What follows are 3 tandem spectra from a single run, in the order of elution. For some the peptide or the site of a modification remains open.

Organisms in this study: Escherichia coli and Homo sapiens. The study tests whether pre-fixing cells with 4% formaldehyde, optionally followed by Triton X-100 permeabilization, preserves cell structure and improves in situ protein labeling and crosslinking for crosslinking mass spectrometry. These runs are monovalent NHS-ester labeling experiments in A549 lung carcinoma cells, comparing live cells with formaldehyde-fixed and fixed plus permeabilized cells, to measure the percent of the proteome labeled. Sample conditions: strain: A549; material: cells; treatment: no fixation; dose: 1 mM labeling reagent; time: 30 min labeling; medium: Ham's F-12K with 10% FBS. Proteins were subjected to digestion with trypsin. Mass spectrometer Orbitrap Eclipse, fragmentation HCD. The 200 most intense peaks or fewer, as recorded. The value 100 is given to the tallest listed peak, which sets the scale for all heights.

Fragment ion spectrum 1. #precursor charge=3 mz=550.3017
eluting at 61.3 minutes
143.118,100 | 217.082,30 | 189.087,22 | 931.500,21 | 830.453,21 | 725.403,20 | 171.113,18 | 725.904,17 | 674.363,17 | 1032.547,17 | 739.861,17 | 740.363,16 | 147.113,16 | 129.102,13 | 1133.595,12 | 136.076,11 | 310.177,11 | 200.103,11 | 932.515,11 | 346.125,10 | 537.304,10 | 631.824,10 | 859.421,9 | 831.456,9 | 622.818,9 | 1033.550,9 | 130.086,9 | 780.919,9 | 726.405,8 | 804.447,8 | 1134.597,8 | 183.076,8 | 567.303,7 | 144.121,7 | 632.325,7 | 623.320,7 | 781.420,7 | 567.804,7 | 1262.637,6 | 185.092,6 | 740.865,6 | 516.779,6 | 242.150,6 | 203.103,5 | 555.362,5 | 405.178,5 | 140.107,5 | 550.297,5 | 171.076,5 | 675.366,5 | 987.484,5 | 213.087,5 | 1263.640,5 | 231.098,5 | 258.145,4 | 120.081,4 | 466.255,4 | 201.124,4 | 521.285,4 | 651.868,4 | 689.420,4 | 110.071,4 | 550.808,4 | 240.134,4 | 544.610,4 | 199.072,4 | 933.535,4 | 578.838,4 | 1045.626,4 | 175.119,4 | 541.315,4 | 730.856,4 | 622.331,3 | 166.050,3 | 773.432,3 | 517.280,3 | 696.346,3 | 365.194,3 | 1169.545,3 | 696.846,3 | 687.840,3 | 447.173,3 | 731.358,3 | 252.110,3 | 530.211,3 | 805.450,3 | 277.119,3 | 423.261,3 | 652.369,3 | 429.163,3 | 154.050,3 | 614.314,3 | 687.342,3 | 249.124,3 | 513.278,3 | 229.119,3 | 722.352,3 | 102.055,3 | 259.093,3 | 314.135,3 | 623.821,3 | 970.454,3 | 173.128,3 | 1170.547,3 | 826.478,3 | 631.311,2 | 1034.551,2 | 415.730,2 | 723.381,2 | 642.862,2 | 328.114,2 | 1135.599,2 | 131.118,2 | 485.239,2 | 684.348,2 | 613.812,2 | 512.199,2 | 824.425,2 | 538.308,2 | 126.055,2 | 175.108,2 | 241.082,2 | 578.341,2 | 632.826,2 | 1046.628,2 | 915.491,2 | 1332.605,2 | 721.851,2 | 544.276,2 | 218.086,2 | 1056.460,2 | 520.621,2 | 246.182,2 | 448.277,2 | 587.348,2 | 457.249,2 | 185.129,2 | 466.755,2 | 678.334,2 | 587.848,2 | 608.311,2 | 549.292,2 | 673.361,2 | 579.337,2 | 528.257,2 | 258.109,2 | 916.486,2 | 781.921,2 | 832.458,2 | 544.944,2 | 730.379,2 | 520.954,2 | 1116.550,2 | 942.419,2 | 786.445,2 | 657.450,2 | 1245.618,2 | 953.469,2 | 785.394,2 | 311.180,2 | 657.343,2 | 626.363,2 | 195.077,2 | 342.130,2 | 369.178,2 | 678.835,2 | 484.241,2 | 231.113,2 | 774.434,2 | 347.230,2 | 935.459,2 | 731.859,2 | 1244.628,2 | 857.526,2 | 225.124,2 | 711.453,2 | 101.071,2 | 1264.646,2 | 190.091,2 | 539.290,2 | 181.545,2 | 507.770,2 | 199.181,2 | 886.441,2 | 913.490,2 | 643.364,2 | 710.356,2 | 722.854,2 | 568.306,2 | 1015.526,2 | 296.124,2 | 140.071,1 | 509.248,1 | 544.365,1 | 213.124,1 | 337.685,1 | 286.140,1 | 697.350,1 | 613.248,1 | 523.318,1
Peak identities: {"147.113": "y1 +K", "246.182": "y2 +V", "347.230": "y3 +T", "448.277": "y4 +T", "689.420": "y6 +GK(+56.03)", "804.447": "y7 +D", "1045.626": "y9 +LK", "523.318": "y9++", "587.348": "y10++ +Q", "651.868": "y11++ +E", "725.403": "y12++ +F", "200.103": "b2 +AQ", "129.102": "y1-H2O", "130.086": "y1-NH3", "578.341": "y10-H2O++", "578.838": "y10-NH3++", "642.862": "y11-H2O++", "780.919": "y13-NH3++", "183.076": "b2-NH3", "101.071": "imm. Q", "102.055": "imm. E", "120.081": "imm. F", "579.337": "y10-NH3++ iso1", "587.848": "y10++ iso1", "643.364": "y11-H2O++ iso1", "652.369": "y11++ iso1", "725.904": "y12++ iso1", "726.405": "y12++ iso2", "781.420": "y13-NH3++ iso1", "781.921": "y13-NH3++ iso2", "805.450": "y7 iso1", "1046.628": "y9 iso1"}
Plausible peptides:
- AQFEQLKDGK(+56.03)TTVK (confidence 40%)

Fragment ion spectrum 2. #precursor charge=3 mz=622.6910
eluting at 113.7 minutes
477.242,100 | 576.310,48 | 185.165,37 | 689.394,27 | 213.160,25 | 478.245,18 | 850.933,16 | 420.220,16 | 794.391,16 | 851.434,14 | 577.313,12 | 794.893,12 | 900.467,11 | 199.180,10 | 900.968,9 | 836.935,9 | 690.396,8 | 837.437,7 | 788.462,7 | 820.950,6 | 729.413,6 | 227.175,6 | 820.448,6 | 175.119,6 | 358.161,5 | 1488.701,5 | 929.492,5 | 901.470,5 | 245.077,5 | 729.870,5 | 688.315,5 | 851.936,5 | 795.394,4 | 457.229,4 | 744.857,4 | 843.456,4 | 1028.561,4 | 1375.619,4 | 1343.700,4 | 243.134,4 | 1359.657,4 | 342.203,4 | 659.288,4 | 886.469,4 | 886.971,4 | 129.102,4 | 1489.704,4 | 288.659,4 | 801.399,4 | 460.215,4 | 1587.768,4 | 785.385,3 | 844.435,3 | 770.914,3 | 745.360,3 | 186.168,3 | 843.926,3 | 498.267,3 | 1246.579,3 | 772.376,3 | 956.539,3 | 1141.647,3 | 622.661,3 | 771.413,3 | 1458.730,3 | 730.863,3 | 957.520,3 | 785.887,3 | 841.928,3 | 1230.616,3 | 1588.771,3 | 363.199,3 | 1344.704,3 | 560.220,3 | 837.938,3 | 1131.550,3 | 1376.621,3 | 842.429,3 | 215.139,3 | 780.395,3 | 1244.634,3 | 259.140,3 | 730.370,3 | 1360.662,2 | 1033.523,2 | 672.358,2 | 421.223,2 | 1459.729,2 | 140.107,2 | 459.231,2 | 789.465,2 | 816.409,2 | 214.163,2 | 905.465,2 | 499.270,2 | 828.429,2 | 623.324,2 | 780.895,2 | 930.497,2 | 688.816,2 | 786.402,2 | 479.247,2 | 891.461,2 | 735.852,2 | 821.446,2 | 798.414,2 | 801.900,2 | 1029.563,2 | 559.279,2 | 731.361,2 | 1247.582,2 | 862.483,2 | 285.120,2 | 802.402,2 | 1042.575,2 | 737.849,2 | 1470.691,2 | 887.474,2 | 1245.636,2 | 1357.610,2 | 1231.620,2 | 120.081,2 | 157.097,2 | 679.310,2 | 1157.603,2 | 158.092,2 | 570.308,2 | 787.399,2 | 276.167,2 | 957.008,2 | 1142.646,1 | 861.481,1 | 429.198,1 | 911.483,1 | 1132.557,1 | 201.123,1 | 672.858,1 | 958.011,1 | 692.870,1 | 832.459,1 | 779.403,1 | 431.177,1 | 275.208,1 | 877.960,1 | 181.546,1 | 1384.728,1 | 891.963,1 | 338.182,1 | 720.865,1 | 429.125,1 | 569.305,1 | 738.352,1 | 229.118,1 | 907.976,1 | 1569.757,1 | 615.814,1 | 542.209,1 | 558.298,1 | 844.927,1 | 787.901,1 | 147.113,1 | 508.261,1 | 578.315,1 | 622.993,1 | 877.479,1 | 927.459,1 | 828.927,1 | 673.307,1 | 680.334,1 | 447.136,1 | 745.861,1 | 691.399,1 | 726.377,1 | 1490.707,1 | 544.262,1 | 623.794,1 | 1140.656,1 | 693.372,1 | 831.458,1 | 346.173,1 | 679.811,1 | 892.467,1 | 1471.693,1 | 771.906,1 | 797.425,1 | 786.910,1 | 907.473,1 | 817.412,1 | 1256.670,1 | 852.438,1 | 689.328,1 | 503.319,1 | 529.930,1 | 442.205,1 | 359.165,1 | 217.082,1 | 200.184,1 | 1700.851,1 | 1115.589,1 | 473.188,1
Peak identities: {"147.113": "y1 +K", "275.208": "y2 +K", "503.319": "y4 +DI", "729.413": "y6 +PE", "843.456": "y7 +N", "956.539": "y8 +L", "1140.656": "y9 +K(+56.03)", "1384.728": "y11 +DE", "692.870": "y11++", "770.914": "y13++ +GV", "820.448": "y14++ +V", "227.175": "b2 +LL", "129.102": "y1-H2O", "199.180": "a2", "200.184": "a2 iso1", "693.372": "y11++ iso1", "771.413": "y13++ iso1", "820.950": "y14++ iso1", "821.446": "y14++ iso2"}
Plausible peptides:
- LLVGVDEK(+56.03)LNPEDIKK (confidence 40%)

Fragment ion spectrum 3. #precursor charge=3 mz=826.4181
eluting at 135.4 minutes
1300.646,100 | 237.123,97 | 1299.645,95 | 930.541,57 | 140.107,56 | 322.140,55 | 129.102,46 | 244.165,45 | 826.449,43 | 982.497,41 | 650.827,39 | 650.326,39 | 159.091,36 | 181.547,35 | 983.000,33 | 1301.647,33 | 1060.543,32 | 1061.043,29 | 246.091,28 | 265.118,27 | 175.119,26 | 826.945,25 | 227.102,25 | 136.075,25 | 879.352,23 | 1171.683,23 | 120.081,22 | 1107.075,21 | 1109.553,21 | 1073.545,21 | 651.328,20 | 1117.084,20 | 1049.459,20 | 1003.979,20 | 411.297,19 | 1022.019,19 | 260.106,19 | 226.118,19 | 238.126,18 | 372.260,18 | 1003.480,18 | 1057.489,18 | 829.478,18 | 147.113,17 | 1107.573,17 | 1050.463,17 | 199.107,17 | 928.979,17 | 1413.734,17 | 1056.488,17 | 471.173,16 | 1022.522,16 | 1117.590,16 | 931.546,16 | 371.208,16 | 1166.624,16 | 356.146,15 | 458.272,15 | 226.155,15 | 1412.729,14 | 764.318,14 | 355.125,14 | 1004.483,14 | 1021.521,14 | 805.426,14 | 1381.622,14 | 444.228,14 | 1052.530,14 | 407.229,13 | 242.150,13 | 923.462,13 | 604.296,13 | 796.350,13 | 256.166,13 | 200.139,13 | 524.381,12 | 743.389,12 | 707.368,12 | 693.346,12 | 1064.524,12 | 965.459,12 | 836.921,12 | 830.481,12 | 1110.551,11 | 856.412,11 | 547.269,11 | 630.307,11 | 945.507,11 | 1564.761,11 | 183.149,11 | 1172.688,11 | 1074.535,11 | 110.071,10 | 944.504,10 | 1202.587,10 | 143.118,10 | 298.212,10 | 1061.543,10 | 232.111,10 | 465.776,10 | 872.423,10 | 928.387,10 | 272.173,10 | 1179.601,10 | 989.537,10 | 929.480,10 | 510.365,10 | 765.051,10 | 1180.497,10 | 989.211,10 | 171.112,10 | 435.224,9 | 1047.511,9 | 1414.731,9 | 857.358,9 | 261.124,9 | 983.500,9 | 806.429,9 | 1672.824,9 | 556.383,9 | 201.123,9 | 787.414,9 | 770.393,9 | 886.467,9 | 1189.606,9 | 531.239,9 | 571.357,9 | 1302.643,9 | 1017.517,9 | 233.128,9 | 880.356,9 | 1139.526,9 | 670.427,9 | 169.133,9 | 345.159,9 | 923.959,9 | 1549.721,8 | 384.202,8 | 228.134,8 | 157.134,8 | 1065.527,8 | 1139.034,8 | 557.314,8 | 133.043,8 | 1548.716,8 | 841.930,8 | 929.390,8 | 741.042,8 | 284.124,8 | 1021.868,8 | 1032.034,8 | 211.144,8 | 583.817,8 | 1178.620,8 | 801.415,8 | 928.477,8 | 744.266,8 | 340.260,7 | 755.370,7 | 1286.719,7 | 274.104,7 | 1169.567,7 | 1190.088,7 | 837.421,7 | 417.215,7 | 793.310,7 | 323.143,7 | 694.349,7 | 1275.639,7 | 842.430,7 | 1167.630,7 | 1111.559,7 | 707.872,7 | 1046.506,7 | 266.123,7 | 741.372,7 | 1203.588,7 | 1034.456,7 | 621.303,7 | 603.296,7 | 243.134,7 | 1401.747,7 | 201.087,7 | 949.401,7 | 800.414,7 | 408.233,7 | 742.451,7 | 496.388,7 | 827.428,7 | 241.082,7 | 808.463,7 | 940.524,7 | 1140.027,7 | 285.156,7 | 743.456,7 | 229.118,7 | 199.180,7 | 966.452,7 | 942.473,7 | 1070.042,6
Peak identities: {"147.113": "y1 +K", "244.165": "y2 +P", "372.260": "y3 +K", "556.383": "y5 +LA", "742.451": "y7 +GE", "829.478": "y8 +S", "944.504": "y9 +D", "1073.545": "y10 +E", "1202.587": "y11 +E", "1299.645": "y12 +P", "650.326": "y12++", "1412.729": "y13 +L", "928.979": "y16++ +K(+57.02)C(+57.02)V", "1022.019": "y17++ +W", "1107.075": "y19++ +GL", "265.118": "b2 +TY", "322.140": "b3 +G", "435.224": "b4 +L", "621.303": "b5 +W", "129.102": "y1-H2O", "226.155": "y2-H2O", "1070.042": "y18-NH3++", "1179.601": "y20-H2O++", "417.215": "b4-H2O", "603.296": "b5-H2O", "1047.511": "b8-H2O", "237.123": "a2", "407.229": "a4", "274.104": "internal SGE", "356.146": "internal PEE", "471.173": "internal PEED", "133.043": "imm. C(cam)", "136.075": "imm. Y", "159.091": "imm. W", "238.126": "a2 iso1", "266.123": "b2 iso1", "323.143": "b3 iso1", "408.233": "a4 iso1", "650.827": "y12++ iso1", "651.328": "y12++ iso2", "743.456": "y7 iso1", "830.481": "y8 iso1", "929.480": "y16++ iso1", "945.507": "y9 iso1", "1022.522": "y17++ iso1", "1107.573": "y19++ iso1", "1203.588": "y11 iso1", "1300.646": "y12 iso1", "1301.647": "y12 iso2", "1302.643": "y12 iso3", "1413.734": "y13 iso1", "1414.731": "y13 iso2"}
Plausible peptides:
- TYGLWK(+57.02)C(+57.02)VLPEEDSGELAKPK (confidence 75%)